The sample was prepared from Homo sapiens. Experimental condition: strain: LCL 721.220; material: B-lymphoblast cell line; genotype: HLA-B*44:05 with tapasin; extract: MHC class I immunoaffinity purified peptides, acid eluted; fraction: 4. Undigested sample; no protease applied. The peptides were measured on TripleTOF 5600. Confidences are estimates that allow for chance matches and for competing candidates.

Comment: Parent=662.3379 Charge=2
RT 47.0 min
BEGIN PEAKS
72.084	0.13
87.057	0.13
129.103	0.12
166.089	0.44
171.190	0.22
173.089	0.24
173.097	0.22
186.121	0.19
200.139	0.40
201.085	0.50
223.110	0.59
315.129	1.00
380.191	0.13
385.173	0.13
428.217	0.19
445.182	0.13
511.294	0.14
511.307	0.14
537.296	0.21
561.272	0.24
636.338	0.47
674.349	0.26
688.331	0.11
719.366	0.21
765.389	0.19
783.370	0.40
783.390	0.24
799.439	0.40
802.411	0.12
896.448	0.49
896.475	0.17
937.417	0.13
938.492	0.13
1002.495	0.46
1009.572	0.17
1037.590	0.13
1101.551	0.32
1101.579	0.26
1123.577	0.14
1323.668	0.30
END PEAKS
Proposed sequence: AENLLM(+15.99)GKEVGF
Confidence: confident, 99%
Modifications: oxidation on M6
Formula: C58H94N14O19S
Calculated monoisotopic mass: 1322.6540 Da
Explained intensity: 54%
Organism: Homo sapiens
Explained peaks: 166.089 is y(1) | 173.089 is a(2) | 201.085 is b(2) | 223.110 is y(2) | 315.129 is b(3) | 428.217 is b(4) | 636.338 is y(6) | 688.331 is b(6) | 719.366 is y(7)-64 | 783.370 is y(7) | 896.448 is y(8) | 938.492 is b(9)-64 | 1002.495 is b(9) | 1101.551 is b(10) | 1123.577 is y(10)